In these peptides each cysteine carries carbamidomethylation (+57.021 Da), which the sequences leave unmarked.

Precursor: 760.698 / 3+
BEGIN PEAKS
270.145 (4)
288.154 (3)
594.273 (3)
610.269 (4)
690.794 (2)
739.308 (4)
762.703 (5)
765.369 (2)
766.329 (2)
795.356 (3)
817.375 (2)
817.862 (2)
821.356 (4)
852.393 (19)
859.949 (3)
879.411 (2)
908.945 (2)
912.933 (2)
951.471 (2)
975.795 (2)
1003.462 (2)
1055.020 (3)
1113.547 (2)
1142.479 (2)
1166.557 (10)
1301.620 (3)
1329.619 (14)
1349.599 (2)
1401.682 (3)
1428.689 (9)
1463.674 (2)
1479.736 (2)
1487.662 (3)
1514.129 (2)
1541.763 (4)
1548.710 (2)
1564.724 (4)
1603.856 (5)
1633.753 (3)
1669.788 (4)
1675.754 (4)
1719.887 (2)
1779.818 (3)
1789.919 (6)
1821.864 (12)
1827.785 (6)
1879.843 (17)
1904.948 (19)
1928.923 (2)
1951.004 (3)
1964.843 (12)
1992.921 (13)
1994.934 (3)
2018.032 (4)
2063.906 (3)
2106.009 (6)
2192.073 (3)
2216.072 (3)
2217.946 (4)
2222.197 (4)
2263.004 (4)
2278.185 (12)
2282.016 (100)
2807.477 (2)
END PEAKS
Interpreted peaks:
270.145: b3-H2O
288.154: b3
610.269: y5
739.308: y6
852.393: y7
1166.557: b11
1301.620: a12
1329.619: b12
1428.689: b13
1541.763: b14
1675.754: y14
1879.843: y16
1928.923: y17-CH4SO
1992.921: y17
2106.009: y18
Interpretation: SSLLGFHTHADYVLEM[Oxidation]NMAK (prob. 50%) / SSLLGFHTHADYVLEMNM[Oxidation]AK (prob. 40%)
These differ only in where the modification sits.
Source protein: Thimet oligopeptidase (Thop1, Q8C1A5)
Location: 267-286
Species: Mus musculus

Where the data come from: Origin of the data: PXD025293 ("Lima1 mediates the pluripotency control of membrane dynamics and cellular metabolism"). Sample source (organism): Mus musculus. Experimental condition: treatment: proximity-dependent biotinylation of Lima1 interactors; extract: anti-biotin antibody enrichment of biotinylated peptides. Digestion enzyme: trypsin. The measurements were made on timsTOF Pro. Processing: isotope clusters collapsed and converted to charge 1; other peaks left as measured.